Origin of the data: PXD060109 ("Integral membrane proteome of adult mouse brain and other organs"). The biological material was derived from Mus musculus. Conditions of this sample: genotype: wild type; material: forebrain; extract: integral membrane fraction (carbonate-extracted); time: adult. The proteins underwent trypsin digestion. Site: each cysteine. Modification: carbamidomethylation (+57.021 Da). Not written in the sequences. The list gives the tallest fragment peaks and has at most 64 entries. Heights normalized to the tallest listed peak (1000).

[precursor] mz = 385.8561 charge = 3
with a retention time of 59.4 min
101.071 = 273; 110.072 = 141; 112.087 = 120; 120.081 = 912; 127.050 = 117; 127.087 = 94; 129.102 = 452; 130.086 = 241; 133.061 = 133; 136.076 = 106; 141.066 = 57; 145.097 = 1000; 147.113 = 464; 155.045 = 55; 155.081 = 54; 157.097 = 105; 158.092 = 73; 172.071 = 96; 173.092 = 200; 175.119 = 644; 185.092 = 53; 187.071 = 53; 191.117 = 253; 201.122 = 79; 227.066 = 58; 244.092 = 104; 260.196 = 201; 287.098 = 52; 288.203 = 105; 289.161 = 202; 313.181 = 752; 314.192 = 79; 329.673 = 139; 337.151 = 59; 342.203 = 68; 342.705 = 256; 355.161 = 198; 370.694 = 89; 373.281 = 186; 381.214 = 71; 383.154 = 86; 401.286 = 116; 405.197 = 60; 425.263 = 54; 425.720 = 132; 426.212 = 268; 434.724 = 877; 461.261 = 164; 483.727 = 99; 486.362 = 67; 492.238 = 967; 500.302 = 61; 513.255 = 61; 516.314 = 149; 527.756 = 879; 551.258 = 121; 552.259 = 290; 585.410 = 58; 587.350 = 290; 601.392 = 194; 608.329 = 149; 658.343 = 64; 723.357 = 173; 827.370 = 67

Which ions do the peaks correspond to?
y1 +R 175.119
y4^2+ +FFR 313.181
y5^2+ +D 370.694
y6^2+ +Q 434.724
y7^2+ +D 492.238
y8^2+ +A 527.756
b2 +TA 173.092
y1-NH3 158.092
y2-NH3 314.192
y3-NH3 461.261
y4-NH3 608.329
y5-NH3 723.357
y6-H2O^2+ 425.720
y6-NH3^2+ 426.212
y7-NH3^2+ 483.727
b2-H2O 155.081
a2 145.097
AD internal 187.071
DQ internal 244.092
Imm-Q 101.071
Imm-R-NH3 112.087
Imm-F 120.081

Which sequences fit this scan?
TADQDFFRR (confident)

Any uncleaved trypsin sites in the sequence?
1 altogether: after R8.

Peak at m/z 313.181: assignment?
At m/z 313.181: y4^2+, corresponding to the last 4 residues (FFRR), charge 2+.